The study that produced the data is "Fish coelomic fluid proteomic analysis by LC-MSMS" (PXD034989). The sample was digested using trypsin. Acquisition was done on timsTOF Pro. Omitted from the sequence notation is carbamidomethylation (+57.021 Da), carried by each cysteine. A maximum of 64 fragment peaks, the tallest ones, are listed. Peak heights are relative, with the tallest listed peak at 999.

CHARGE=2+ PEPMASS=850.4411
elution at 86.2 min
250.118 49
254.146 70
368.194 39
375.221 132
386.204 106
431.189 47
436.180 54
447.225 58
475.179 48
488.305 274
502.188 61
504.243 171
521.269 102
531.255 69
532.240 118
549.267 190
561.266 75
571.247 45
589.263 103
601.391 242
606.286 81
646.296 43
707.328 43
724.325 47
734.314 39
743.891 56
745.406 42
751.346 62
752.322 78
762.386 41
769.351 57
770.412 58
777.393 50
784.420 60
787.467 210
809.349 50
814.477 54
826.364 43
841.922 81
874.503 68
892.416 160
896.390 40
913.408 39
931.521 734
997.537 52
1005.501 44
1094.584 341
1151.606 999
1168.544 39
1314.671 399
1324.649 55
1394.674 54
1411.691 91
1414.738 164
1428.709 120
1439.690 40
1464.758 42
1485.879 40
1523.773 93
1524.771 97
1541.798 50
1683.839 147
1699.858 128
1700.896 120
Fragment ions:
  375.221 y3
  488.305 y4
  601.391 y5
  787.467 y6
  874.503 y7
  931.521 y8
  1094.584 y9
  1151.606 y10
  1314.671 y11
  1428.709 y12
  1541.798 y13
  386.204 b4
  549.267 b5
  606.286 b6
  769.351 b7
  826.364 b8
  913.408 b9
  1411.691 y12-NH3
  1523.773 y13-H2O
  1524.771 y13-NH3
  762.386 y13-H2O(2+)
  254.146 b3-H2O
  368.194 b4-H2O
  531.255 b5-H2O
  532.240 b5-NH3
  589.263 b6-NH3
  751.346 b7-H2O
  752.322 b7-NH3
  809.349 b8-NH3
  521.269 a5
  841.922 prec-NH3(2+)
  1699.858 prec
Assignment: GTINYGYGSWLLDLK
Probability correct: 90%
Also possible: GTLNYGYGSWLLDLK, 10%
The I/L forms fit the peaks equally well.
Mods: none
Calculated monoisotopic mass: 1698.8617 Da
Precursor mass error: +3.5 ppm
Intensity explained: 72%
Bonds covered: 11 of 14
Residues the ladder does not order: G1-T2, D13-K15